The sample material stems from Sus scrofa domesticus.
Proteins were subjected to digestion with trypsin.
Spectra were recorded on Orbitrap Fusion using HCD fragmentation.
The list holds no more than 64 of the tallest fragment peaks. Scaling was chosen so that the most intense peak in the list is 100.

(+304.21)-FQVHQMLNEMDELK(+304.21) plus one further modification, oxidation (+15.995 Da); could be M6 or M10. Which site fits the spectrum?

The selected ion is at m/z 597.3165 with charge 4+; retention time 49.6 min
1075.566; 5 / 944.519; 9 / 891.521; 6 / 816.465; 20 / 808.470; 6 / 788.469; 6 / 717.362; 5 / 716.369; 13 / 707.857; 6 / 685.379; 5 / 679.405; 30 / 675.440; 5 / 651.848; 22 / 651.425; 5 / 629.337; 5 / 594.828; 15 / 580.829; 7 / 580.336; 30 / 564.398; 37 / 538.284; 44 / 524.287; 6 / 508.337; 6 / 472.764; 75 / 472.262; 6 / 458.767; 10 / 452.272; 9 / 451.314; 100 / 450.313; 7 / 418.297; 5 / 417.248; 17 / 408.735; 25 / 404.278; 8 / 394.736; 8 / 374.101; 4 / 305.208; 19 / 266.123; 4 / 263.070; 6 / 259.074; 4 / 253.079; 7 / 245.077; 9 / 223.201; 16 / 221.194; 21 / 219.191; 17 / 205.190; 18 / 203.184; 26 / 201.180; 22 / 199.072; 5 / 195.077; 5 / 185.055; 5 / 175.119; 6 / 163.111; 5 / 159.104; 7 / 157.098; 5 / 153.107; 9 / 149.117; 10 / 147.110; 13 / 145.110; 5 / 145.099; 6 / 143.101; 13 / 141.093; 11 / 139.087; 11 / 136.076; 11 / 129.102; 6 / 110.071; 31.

M10 is the site: (+304.21)-FQVHQMLNEM(+15.99)DELK(+304.21). Judged by b6^2 at 538.284, b7^2 at 594.828 and b8^2 at 651.848, the fit is to M10 and not to M6.

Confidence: confident, 99%
Fragment matches:
* 451.314 = y1
* 472.764 = b5^2
* 538.284 = b6^2
* 564.398 = y2
* 110.071 = immonium H
* 580.336 = b2
* 679.405 = b3
* 408.735 = b4^2
* 651.848 = b8^2
* 816.465 = b4
* 594.828 = b7^2
* 716.369 = b9^2
* 245.077 = int(DE)
* 944.519 = b5
* 788.469 = a4
* 808.470 = y4
* 707.857 = b9-NH3^2
* 263.070 = int(M(+15.99)D)
* 1075.566 = b6
* 266.123 = int(HQ)